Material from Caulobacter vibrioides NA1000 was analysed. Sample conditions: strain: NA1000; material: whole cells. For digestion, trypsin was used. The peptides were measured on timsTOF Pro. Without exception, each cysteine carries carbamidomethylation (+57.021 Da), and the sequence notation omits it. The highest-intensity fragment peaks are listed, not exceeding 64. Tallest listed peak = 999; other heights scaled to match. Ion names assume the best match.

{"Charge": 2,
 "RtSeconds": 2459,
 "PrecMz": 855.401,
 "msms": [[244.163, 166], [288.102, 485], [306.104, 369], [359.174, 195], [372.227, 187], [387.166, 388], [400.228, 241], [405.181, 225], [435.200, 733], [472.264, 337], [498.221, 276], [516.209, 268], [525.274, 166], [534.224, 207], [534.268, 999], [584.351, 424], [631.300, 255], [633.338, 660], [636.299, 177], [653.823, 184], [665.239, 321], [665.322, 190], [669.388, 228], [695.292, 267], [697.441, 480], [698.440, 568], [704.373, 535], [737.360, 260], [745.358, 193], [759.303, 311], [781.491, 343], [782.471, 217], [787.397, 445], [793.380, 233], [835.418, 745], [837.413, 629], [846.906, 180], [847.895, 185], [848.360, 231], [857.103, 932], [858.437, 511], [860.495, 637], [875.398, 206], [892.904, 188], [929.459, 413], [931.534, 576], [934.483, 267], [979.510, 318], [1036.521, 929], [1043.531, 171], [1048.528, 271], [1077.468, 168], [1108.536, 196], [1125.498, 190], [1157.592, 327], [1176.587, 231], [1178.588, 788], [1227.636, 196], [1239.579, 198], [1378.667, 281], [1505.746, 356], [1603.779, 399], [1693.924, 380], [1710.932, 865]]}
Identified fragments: 435.200 (y3+), 534.268 (y4+), 633.338 (y5+), 704.373 (y6+), 835.418 (y7+), 934.483 (y8+), 1048.528 (y9+), 1176.587 (y10+), 1505.746 (y13+), 405.181 (b4+), 534.224 (b5+), 875.398 (b8+), 1077.468 (b10+), 288.102 (b3-H2O+), 387.166 (b4-H2O+), 516.209 (b5-H2O+), 759.303 (b7-NH3+)
Best candidate: GM(ox)TVEQNVMAVVEMR
How sure: 0.99
Also possible: n/a
Mods: oxidation on M2
Calculated mass: 1708.7946 Da
Bond coverage: 10 of 14
Measured neutral mass: 1708.787 Da
Residues whose order the peaks leave open: G1-M2, T3-V4, E13-R15
Likely also present: YQADGELAYILAPQR, charge 2, m/z 854.44; its peaks: 400.228 (y3+), 584.351 (y5+), 697.441 (y6+), 860.495 (y7+), 931.534 (y8+)